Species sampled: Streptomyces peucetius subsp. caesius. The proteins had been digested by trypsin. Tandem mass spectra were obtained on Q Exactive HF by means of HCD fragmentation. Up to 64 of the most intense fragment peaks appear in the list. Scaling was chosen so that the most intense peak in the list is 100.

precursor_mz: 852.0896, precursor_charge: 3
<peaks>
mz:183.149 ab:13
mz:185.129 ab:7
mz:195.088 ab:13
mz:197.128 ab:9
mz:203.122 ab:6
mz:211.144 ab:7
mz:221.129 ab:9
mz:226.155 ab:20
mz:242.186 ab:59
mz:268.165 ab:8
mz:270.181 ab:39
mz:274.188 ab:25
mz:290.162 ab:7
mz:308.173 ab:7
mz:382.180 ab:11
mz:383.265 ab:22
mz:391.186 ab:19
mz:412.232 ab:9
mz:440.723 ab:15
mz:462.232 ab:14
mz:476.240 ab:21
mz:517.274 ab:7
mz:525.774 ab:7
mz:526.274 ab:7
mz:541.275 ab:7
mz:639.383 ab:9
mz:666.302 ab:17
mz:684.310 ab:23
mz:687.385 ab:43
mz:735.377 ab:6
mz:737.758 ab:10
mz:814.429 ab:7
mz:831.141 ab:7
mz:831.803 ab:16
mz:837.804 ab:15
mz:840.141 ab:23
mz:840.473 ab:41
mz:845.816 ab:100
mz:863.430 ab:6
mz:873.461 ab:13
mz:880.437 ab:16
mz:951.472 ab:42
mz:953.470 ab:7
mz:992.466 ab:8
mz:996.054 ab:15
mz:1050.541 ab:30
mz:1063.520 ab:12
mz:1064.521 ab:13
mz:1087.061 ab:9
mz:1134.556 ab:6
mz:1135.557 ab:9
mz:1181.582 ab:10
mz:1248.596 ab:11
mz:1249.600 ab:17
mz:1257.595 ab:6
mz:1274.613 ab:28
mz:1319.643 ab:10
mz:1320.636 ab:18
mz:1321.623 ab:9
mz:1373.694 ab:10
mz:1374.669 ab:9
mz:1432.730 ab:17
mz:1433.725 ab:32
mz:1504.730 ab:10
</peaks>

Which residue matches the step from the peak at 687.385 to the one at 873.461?
Spacing 186.076 -> tryptophan (W), residue mass 186.079.

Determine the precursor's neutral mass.
Subtract 1.00728 from the m/z and multiply the result by 3: 2553.247 Da.

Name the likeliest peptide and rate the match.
{"HGLTMGSPVAVMVGNTEWPKWEK": "99%"}

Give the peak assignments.
687.385 y5
951.472 b10
270.181 int(VAV)
1050.541 b11
1274.613 y10
684.310 b7
476.240 b10(2+)
391.186 b8(2+)
666.302 b7-18
880.437 b9
440.723 b9(2+)
462.232 y3
1064.521 y19-18(2+)
195.088 b2
873.461 y6
382.180 b8-18(2+)
1181.582 b12
1504.730 y12
1373.694 y11
412.232 int(WPK)
268.165 int(PVA)
541.275 int(EWPK)
290.162 b3-18
526.274 b11(2+) M+1
525.774 b11(2+)
308.173 b3
1257.595 y10-17

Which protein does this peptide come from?
Chorismate synthase (aroC, A0ABY6I2N3), residues 67 to 89.

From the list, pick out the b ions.
b2, b3, b7, b8, b9, b10, b11 and b12.

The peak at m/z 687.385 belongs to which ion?
What appears at m/z 687.385 is y5, namely the last 5 residues (PKWEK), charge 1+.

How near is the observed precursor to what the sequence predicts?
Compared with the calculated m/z (852.0909), the error amounts to -1.5 ppm.